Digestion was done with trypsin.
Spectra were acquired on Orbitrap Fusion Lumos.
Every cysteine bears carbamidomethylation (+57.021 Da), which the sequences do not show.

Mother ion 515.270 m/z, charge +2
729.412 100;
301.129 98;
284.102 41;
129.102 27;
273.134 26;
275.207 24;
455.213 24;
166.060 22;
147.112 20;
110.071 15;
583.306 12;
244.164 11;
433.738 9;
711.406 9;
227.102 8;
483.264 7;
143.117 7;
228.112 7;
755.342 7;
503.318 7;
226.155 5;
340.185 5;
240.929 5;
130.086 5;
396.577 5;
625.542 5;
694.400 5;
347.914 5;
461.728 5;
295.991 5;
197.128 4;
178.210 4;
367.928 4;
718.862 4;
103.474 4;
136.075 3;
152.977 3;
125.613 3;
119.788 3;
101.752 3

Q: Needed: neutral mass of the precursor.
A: 1028.525 Da, the result of (m/z minus 1.00728) times 2.

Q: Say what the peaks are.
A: 110.07 = H immonium | 129.10 = y1-H2O | 130.09 = y1-NH3 | 136.08 = Y immonium | 147.11 = y1 | 227.10 = internal PE | 273.13 = a2 | 275.21 = y2 | 301.13 = b2 | 340.19 = internal PEL | 433.74 = y7++ | 455.21 = internal PELD | 503.32 = y4 | 583.31 = internal PELDK | 711.41 = y6-H2O | 729.41 = y6

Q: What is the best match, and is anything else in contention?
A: YHPELDKK
Match confidence: very strong

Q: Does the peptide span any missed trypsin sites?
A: Missed after K7; count 1.

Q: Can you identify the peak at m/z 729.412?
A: The annotation at m/z 729.412 is y6, which stands for the last 6 residues (PELDKK), charge 1+.